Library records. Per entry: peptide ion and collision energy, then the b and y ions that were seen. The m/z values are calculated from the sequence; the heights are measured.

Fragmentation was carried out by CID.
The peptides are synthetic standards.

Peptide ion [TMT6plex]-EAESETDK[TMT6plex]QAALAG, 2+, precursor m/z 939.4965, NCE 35
331.198 2 y4
359.213 4 b1
430.250 6 b2
559.292 9 b3
646.325 3 b4
674.853 9 b8^2
724.875 6 y12^2
738.883 22 b9^2
760.394 8 y13^2
774.401 34 b10^2
775.367 12 b5
809.920 100 b11^2
866.462 82 b12^2
876.415 15 b6
887.551 29 y7
901.980 73 b13^2
991.442 29 b7
1002.578 2 y8
1103.626 2 y9
1232.668 2 y10
1319.700 6 y11
1348.700 3 b8
1448.743 1 y12
1476.758 1 b9
1519.780 3 y13

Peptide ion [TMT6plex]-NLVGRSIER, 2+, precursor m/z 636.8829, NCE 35
304.162 2 y2
344.213 10 b1
385.248 5 b5^2
417.246 5 y3
428.764 2 b6^2
457.297 10 b2
465.280 3 y8^2
485.306 3 b7^2
504.278 14 y4
549.827 51 b8^2
556.366 13 b3
613.387 17 b4
660.379 2 y5
717.400 5 y6
769.488 8 b5
816.469 6 y7
929.553 5 y8
969.604 3 b7
1098.647 100 b8

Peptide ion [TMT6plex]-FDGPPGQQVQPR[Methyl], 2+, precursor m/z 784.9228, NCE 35
286.187 3 y2
377.239 8 b1
414.246 2 y3
492.266 81 b2
510.783 2 y9^2
513.314 2 y4
549.287 17 b3
641.373 3 y5
646.340 7 b4
743.393 1 b5
769.432 1 y6
800.414 3 b6
826.453 3 y7
923.506 8 y8
928.473 7 b7
1020.559 20 y9
1056.531 7 b8
1077.580 100 y10
1155.600 7 b9
1192.607 11 y11
1283.658 13 b10

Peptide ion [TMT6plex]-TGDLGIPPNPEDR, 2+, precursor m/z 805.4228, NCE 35
290.146 6 y2
331.218 3 b1
388.239 2 b2
497.751 1 y9^2
503.266 63 b3
516.241 9 y4
616.350 9 b4
630.284 3 y5
673.372 43 b5
727.337 6 y6
786.456 100 b6
824.390 96 y7
883.509 2 b7
937.474 4 y8
994.495 14 y9
1094.604 7 b9
1107.579 56 y10
1222.606 2 y11
1279.628 4 y12
1320.700 4 b11
1435.727 10 b12

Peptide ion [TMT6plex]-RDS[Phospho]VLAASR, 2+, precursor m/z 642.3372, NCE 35
262.151 4 y2
333.188 6 y3
386.271 25 b1
404.225 16 y4
440.728 2 b5^2
476.247 6 b6^2
501.298 100 b2
511.765 5 b7^2
517.309 13 y5
555.281 2 b8^2
616.378 32 y6
668.297 4 b3
767.365 2 b4
783.376 83 y7
880.449 11 b5
898.403 10 y8
951.486 6 b6
1022.523 5 b7
1109.555 2 b8

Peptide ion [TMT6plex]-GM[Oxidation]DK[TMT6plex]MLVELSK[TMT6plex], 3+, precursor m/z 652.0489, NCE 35
463.308 29 y2
549.254 14 b3
575.822 14 b6^2
576.392 43 y3
625.356 43 b7^2
689.877 43 b8^2
703.446 100 y8^2
705.434 29 y4
746.419 14 b9^2
804.503 14 y5

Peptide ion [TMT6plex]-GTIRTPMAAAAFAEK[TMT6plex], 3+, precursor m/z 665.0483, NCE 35
287.192 2 b1
329.216 9 b4^2
362.216 3 y4^2
376.276 39 y1
379.740 4 b5^2
388.239 4 b2
397.734 4 y5^2
428.266 1 b6^2
433.253 3 y6^2
493.786 11 b7^2
501.323 5 b3
504.290 5 y8^2
505.318 43 y2
529.305 19 b8^2
564.823 29 b9^2
569.810 2 y9^2
576.355 65 y3
600.342 87 b10^2
618.336 4 y10^2
635.861 100 b11^2
657.424 4 b4
709.395 68 b12^2
723.424 57 y4
744.913 47 b13^2
746.911 4 y12^2
758.472 2 b5
794.461 33 y5
803.453 5 y13^2
809.435 43 b14^2
853.977 4 y14^2
855.525 2 b6
865.498 16 y6
936.535 10 y7
986.565 2 b7
1007.572 5 y8
1057.603 3 b8
1128.640 4 b9
1199.677 5 b10
1235.666 6 y10
1270.714 9 b11
1336.713 2 y11
1417.782 1 b12
1488.819 1 b13
1617.862 1 b14

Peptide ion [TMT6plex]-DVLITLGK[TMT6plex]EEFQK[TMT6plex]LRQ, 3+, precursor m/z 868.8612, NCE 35
345.197 47 b1
387.263 7 y4^2
416.262 23 y3
444.266 40 b2
524.827 37 y6^2
557.350 67 b3
589.348 30 y7^2
649.926 30 b8^2
653.869 13 y8^2
670.434 47 b4
714.447 20 b9^2
771.481 23 b5
773.519 23 y4
778.969 27 b10^2
832.498 30 y9^2
852.503 3 b11^2
861.009 53 y10^2
884.565 20 b6
901.578 13 y5
916.532 7 b12^2
917.551 37 y11^2
941.587 17 b7
968.075 97 y12^2
1024.617 100 y13^2
1048.646 63 y6
1081.159 77 y14^2
1095.161 10 b13^2
1130.693 87 y15^2
1151.703 40 b14^2
1177.689 13 y7
1229.754 7 b15^2
1306.732 10 y8
1427.887 20 b9
1556.930 10 b10

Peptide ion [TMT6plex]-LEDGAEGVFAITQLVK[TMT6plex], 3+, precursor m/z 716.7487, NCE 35
343.254 5 b1
376.276 86 y1
475.344 100 y2
501.331 7 y7^2
574.866 17 y8^2
587.324 5 b3
588.428 31 y3
644.345 2 b4
652.911 2 y10^2
781.461 14 y13^2
817.534 10 y5
838.975 19 y14^2
901.446 5 b7
930.619 2 y6
1000.515 14 b8
1001.656 5 y7
1147.583 5 b9
1148.724 2 y8
1218.620 10 b10
1331.704 5 b11

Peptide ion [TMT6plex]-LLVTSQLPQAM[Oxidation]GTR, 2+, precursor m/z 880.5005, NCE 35
333.188 5 y3
343.254 41 b1
445.232 1 y8^2
456.338 63 b2
480.223 2 y4
551.261 4 y5
555.407 68 b3
652.835 1 y12^2
656.454 30 b4
679.319 2 y6
743.486 20 b5
776.372 79 y7
889.456 14 y8
984.629 100 b7
1017.515 11 y9
1081.682 1 b8
1104.547 24 y10
1205.594 51 y11
1209.740 6 b9
1280.778 7 b10
1304.663 29 y12
1417.747 21 y13
1427.813 4 b11
1585.882 4 b13

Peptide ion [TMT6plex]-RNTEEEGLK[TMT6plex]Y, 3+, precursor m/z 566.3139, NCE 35
182.081 5 y1
193.639 2 b1^2
250.661 7 b2^2
301.185 5 b3^2
365.706 43 b4^2
386.271 7 b1
430.227 66 b5^2
484.269 27 y6^2
494.749 100 b6^2
500.314 14 b2
523.259 59 b7^2
539.339 86 y2
548.790 11 y7^2
579.801 25 b8^2
652.423 18 y3
709.445 77 y4
730.405 7 b4
758.430 7 b9^2
838.487 30 y5
859.447 7 b5
967.530 16 y6
988.490 5 b6
1045.511 7 b7
1158.595 5 b8
1197.620 2 y8